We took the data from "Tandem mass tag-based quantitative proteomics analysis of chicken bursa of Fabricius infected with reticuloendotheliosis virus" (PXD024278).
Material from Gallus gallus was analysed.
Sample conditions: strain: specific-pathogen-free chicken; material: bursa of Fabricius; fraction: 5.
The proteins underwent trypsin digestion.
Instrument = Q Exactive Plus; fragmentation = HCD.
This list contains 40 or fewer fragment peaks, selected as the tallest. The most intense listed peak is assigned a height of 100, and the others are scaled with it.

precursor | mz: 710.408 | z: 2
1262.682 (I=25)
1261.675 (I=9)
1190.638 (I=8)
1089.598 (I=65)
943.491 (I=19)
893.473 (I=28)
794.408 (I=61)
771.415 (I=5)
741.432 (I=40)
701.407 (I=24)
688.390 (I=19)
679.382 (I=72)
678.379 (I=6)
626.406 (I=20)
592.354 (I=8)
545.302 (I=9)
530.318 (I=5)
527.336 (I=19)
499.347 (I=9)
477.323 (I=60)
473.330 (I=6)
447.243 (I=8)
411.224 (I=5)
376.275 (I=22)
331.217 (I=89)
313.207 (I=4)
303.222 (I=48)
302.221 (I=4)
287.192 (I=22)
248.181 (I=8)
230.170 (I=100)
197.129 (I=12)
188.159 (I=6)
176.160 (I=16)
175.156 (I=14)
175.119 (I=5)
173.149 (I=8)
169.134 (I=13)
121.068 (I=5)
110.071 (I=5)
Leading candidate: (tmt)-TPVVN(deam)SDTK(tmt) (99%)
Mods: a TMT 6/10/11-plex tag on the N-terminus, deamidation on N5 and a TMT 6/10/11-plex tag on K9; Molecular formula: C56[13C]8H108N12[15N]2O21; Cleavages seen: 7 of 8; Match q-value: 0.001; Precursor neutral mass: 1418.801 Da; Stretches of unproven order: P2-V3
Peak labels:
169.13	internal PV-CO
197.13	internal PV
230.17	whole tag
303.22	a1
331.22	b1
376.28	y1
411.22	internal PVVN(deam)
447.24	y6²⁺
477.32	y2
499.35	a3
527.34	b3
545.30	y8²⁺
592.35	y3
626.41	b4
679.38	y4
701.41	p-H2O²⁺
741.43	b5
794.41	y5
893.47	y6
943.49	b7
1089.60	y8